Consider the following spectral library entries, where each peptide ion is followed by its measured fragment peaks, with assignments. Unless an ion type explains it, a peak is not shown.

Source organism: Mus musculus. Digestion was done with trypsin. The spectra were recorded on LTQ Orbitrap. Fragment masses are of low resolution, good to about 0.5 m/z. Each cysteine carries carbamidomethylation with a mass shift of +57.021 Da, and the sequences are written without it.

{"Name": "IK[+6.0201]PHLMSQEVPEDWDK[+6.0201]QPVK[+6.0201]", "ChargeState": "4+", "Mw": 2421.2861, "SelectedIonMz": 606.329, "peaks": [[726.3, 100, "y6 or b6"], [725.6, 80, "y18^3"], [627.6, 37, "y10^2"], [849.3, 24, "y14^2 or b14^2"], [741.6, 17, "y12^2"], [585.7, 16, "b10^2"], [971.3, 13, "y16^2"], [677.2, 13, "y11^2"], [514.2, 11, "y8^2"], [456.7, 8, "y7^2"], [914.6, 5, "y15^2"], [248.1, 4, "b2"], [805.6, 4, "y13^2"], [482.3, 4, "b4"]]}
Confidence: firm

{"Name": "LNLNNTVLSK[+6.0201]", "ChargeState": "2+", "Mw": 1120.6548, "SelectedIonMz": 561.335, "peaks": [[552.2, 100, "parent-H2O^2"], [894.7, 27, "y8"], [781.5, 17, "y7"], [353.4, 13, "y3"], [228.2, 12, "b2"], [895.7, 9, "y8 isotope"], [752.3, 5, "b7-NH3"], [667.5, 5, "y6"], [865.6, 4, "b8-NH3"], [1008.7, 3, "y9"], [782.5, 3, "y7 isotope"]]}
Confidence: firm

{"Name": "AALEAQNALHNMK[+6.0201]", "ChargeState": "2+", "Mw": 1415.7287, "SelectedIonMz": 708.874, "peaks": [[699.6, 100, "parent-H2O^2"], [1019.4, 70, "b10"], [637.9, 62, "y11^2"], [833.4, 57, "y7"], [1032.6, 45, "y9"], [398.2, 41, "y3"], [1133.5, 40, "b11"], [648.3, 37, "y5"], [535.3, 36, "y4"], [961.4, 35, "y8"], [681.2, 34, "b7-NH3"], [516.8, 31, "y9^2"], [1161.6, 28, "y10"], [1264.4, 25, "b12"], [882.3, 19, "b9"], [769.5, 18, "b8"], [385.1, 14, "b4"], [864.5, 11, "b9-H2O"]]}
Confidence: firm

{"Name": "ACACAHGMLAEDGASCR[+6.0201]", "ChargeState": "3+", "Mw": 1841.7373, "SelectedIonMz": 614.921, "peaks": [[806.4, 100, "y15^2"], [671.4, 94, "y6"], [586.9, 83, "b11^2 or y11^2"], [644.3, 76, "b12^2"], [800.3, 63, "y7"], [428.3, 59, "y3"], [556.4, 58, "y5"], [708.4, 56, "b14^2"], [522.4, 45, "b10^2"], [486.8, 45, "b9^2"], [499.3, 33, "y4"], [672.8, 31, "b13^2"], [871.5, 29, "y8"], [770.9, 26, "y14^2"], [1043.5, 20, "b10"], [859.3, 16, "b8"], [493.1, 13, "y9^2"], [751.9, 12, "b15^2"], [436.2, 12, "y8^2"], [341.3, 11, "y2"], [635.3, 11, "b12-H2O^2"], [653.3, 10, "b6-H2O or y6-H2O"], [691.0, 9, "y13^2"], [831.9, 9, "b16^2"]]}
Confidence: firm

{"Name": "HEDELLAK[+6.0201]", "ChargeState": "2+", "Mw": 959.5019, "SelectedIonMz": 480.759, "peaks": [[471.3, 100, "parent-H2O^2"], [694.6, 77, "y6"], [808.3, 75, "b7"], [737.4, 59, "b6"], [823.5, 46, "y7"], [450.4, 35, "y4"], [267.1, 26, "b2"], [809.4, 25, "b7 isotope"], [249.2, 24, "b2-H2O"], [695.5, 19, "y6 isotope"], [224.2, 17, "y2"], [153.3, 16, "y1"], [493.3, 15, "b4-H2O"], [239.2, 13, "a2"], [579.4, 13, "y5"], [790.5, 13, "b7-H2O"], [382.3, 11, "b3"], [511.1, 10, "b4"], [824.5, 10, "y7 isotope"]]}
Confidence: firm

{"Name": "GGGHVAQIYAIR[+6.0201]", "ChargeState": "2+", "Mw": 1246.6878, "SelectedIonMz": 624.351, "peaks": [[840.4, 100, "y7"], [408.2, 29, "b5"], [939.6, 28, "y8"], [538.7, 22, "y9^2"], [528.4, 18, "y4"], [769.5, 17, "y6"], [479.1, 17, "b6"], [380.2, 16, "a5"], [641.3, 11, "y5"], [309.2, 10, "b4"], [1067.5, 9, "b11"], [281.3, 5, "a4"], [883.7, 5, "b9"], [451.3, 5, "a6"], [461.3, 4, "b6-H2O"], [954.5, 4, "b10"]]}
Confidence: firm